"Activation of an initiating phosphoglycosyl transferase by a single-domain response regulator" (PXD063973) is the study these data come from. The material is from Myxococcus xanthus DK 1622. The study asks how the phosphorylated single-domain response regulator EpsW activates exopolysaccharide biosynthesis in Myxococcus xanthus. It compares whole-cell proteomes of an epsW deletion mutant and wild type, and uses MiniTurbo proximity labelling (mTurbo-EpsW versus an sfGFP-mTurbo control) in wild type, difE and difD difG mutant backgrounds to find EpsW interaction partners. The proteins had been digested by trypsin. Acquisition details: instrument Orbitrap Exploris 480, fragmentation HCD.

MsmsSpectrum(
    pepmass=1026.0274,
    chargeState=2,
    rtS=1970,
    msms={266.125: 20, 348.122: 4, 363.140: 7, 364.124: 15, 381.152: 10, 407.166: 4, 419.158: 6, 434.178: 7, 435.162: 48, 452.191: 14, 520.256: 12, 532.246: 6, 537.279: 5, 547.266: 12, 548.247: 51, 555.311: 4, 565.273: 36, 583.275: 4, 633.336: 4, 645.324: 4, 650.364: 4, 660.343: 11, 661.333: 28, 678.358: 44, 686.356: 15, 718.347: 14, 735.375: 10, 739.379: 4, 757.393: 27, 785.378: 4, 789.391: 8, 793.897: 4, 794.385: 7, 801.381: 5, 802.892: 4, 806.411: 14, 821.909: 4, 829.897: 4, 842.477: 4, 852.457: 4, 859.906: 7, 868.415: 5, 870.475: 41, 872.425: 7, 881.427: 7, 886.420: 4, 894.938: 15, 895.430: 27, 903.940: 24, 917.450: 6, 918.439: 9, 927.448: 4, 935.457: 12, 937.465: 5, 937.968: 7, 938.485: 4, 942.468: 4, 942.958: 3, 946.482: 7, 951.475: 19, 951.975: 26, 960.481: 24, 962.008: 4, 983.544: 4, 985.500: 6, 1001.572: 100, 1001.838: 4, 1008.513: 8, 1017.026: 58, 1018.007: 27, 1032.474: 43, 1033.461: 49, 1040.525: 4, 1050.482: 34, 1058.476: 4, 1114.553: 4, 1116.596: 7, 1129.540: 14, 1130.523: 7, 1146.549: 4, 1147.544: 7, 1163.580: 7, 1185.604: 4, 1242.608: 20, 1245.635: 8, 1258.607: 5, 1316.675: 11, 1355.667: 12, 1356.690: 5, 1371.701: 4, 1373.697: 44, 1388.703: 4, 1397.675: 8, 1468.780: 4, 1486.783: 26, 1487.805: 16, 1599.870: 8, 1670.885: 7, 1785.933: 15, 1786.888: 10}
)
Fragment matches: 1001.57 = y9 | 1116.60 = y10 | 1245.64 = y11 | 1316.68 = y12 | 1373.70 = y13 | 1486.78 = y14 | 1599.87 = y15 | 1670.89 = y16 | 1785.93 = y17 | 962.01 = y18++ | 266.13 = b2 | 381.15 = b3 | 452.19 = b4 | 565.27 = b5 | 678.36 = b6 | 735.38 = b7 | 806.41 = b8 | 935.46 = b9 | 1050.48 = b10 | 1147.54 = b11 | 1388.70 = b13 | 802.89 = b15++ | 868.42 = b16++ | 903.94 = b17++ | 960.48 = b18++ | 645.32 = y6-H2O | 1468.78 = y14-H2O | 363.14 = b3-H2O | 364.12 = b3-NH3 | 434.18 = b4-H2O | 435.16 = b4-NH3 | 547.27 = b5-H2O | 548.25 = b5-NH3 | 660.34 = b6-H2O | 661.33 = b6-NH3 | 718.35 = b7-NH3 | 789.39 = b8-NH3 | 917.45 = b9-H2O | 918.44 = b9-NH3 | 1032.47 = b10-H2O | 1033.46 = b10-NH3 | 1129.54 = b11-H2O | 1130.52 = b11-NH3 | 1258.61 = b12-NH3 | 1371.70 = b13-NH3 | 686.36 = b13-NH3++ | 793.90 = b15-H2O++ | 794.39 = b15-NH3++ | 859.91 = b16-NH3++ | 894.94 = b17-H2O++ | 895.43 = b17-NH3++ | 951.48 = b18-H2O++ | 951.98 = b18-NH3++ | 537.28 = a5 | 650.36 = a6 | 1017.03 = precursor-H2O++ | 348.12 = SEM internal | 419.16 = SEMA internal | 555.31 = PKLSE internal
Candidate: QHDALLGAEDPKLSEMALL (confidence 99%)
Modified residues: none
Formula: C89H147N23O30S
Calculated mass: 2050.0405 Da
Source protein: Propionyl-CoA carboxylase, alpha subunit (pccA, Q1DDA2)
Location: 445-463
Neutral mass: 2050.040 Da
Cleavage: one end was not made by the enzyme